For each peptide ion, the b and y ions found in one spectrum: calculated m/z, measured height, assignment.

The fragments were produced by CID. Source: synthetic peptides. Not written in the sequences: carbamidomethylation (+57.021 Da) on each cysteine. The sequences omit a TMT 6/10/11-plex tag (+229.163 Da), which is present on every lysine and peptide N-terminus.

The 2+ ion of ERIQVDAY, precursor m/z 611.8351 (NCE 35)
<pre>
485.780 10000 [b6++]
521.298 1801 [b7++]
378.732 300 [b4++]
428.266 200 [b5++]
515.314 200 [b2]
970.552 200 [b6]
1041.589 200 [b7]
359.213 100 [b1]
595.272 100 [y5]
756.457 100 [b4]
855.525 100 [b5]
864.457 100 [y7]
</pre>

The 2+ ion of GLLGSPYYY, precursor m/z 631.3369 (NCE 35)
<pre>
917.529 10000 [b7]
657.413 7836 [b5]
605.261 6214 [y4]
1080.593 4324 [b8]
345.145 2432 [y2]
513.360 1351 [b3]
400.276 540 [b2]
570.381 540 [b4]
749.314 540 [y6]
862.398 540 [y7]
182.081 270 [y1]
692.293 270 [y5]
</pre>

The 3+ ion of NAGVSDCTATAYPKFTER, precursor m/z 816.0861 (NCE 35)
<pre>
837.430 10000 [y12++]
773.399 9102 [b6]
1006.588 9102 [y6]
1136.570 7100 [b17++]
571.340 5200 [b4]
472.272 4099 [b3]
1016.504 4099 [y16++]
1052.023 3401 [y17++]
1169.652 3101 [y7]
503.798 2900 [y6++]
938.459 2800 [y14++]
585.329 2600 [y7++]
671.372 2200 [y9++]
1240.689 1899 [y8]
933.430 1801 [b7]
344.213 1700 [b1]
658.372 1700 [b5]
415.250 1500 [b2]
706.890 1500 [y10++]
757.414 1400 [y11++]
1341.736 1400 [y9]
1034.477 1300 [b8]
1105.515 1100 [b9]
1440.663 1100 [b12]
552.278 1000 [y4]
947.990 1000 [b14++]
620.848 900 [y8++]
1277.599 900 [b11]
1412.774 700 [y10]
909.536 500 [y5]
1021.524 500 [b15++]
1206.562 500 [b10]
405.209 400 [y3]
455.271 400 [y5++]
894.943 400 [y13++]
987.993 400 [y15++]
1072.048 400 [b16++]
1513.821 200 [y11]
1673.852 200 [y12]
1875.911 200 [y14]
304.162 100 [y2]
</pre>

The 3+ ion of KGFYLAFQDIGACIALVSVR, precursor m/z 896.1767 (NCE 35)
<pre>
764.932 10000 [b9++]
1045.582 7998 [y10]
821.474 7300 [b10++]
707.418 4700 [b8++]
849.985 4700 [b11++]
569.855 3301 [b6++]
1158.666 3201 [y11]
643.389 3101 [b7++]
1057.579 2900 [b15++]
534.336 2800 [b5++]
644.409 2700 [y6]
1163.655 2700 [b17++]
1273.693 2300 [y12]
1022.040 2100 [y18++]
917.524 1899 [y8]
988.561 1899 [y9]
885.503 1500 [b12++]
757.493 1400 [y7]
866.974 1300 [y16++]
965.518 1200 [b13++]
477.794 1100 [b4++]
573.372 1100 [y5]
1138.703 1000 [b6]
1256.706 1000 [b19++]
361.219 900 [y3]
1067.665 900 [b5]
1285.771 900 [b7]
1401.752 900 [y13]
1114.121 800 [b16++]
1548.820 700 [y14]
460.288 600 [y4]
774.914 600 [y14++]
810.432 600 [y15++]
954.581 600 [b4]
1619.857 600 [y15]
396.263 500 [b3++]
701.380 500 [y13++]
791.518 500 [b3]
587.428 400 [b1]
948.506 400 [y17++]
1050.551 400 [y19++]
1207.171 400 [b18++]
459.266 300 [y8++]
1528.856 300 [b9]
523.295 200 [y10++]
579.837 200 [y11++]
637.350 200 [y12++]
1413.829 200 [b8]
379.250 100 [y7++]
</pre>

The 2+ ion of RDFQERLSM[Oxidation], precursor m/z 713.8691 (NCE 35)
<pre>
631.346 10000 [b8++]
501.298 3914 [b2]
926.440 3333 [y7]
531.288 2754 [b6++]
905.468 2610 [b5]
1041.467 2029 [y8]
386.271 1884 [b1]
522.270 1884 [y4]
651.313 1740 [y5]
587.830 870 [b7++]
776.425 435 [b4]
648.367 290 [b3]
779.372 290 [y6]
1261.685 290 [b8]
453.238 145 [b5++]
463.724 145 [y7++]
521.237 145 [y8++]
1061.569 145 [b6]
</pre>

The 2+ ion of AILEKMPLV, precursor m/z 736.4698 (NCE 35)
<pre>
572.862 10000 [b6++]
677.930 7998 [b8++]
507.342 4700 [b5++]
1058.648 1899 [y7]
621.388 1801 [b7++]
656.418 1600 [b4]
816.521 1600 [y5]
414.291 1500 [b2]
301.207 1300 [b1]
945.564 1300 [y6]
1144.716 1300 [b6]
527.375 1100 [b3]
1171.732 1100 [y8]
1013.676 700 [b5]
328.223 300 [y3]
459.264 200 [y4]
</pre>

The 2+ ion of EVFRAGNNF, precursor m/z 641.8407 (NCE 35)
<pre>
559.301 10000 [b8++]
359.213 2500 [b1]
924.469 2400 [y8]
458.281 1899 [b2]
502.280 1801 [b7++]
605.350 1801 [b3]
825.400 1500 [y7]
381.229 1000 [b4++]
761.451 600 [b4]
416.748 500 [b5++]
678.332 500 [y6]
522.231 400 [y5]
280.129 300 [y2]
445.258 300 [b6++]
339.670 200 [y6++]
394.172 200 [y3]
832.488 200 [b5]
889.509 200 [b6]
1003.552 200 [b7]
462.738 100 [y8++]
</pre>

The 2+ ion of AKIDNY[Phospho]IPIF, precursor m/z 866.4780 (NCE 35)
<pre>
678.870 10000 [b7++]
783.938 7798 [b9++]
622.328 3799 [b6++]
1356.733 3401 [b7]
886.576 1700 [b4]
727.396 1600 [b8++]
376.223 1000 [y3]
500.813 500 [b5++]
771.549 500 [b3]
846.380 500 [y6]
658.465 300 [b2]
1243.649 200 [b6]
489.307 100 [y4]
1000.619 100 [b5]
</pre>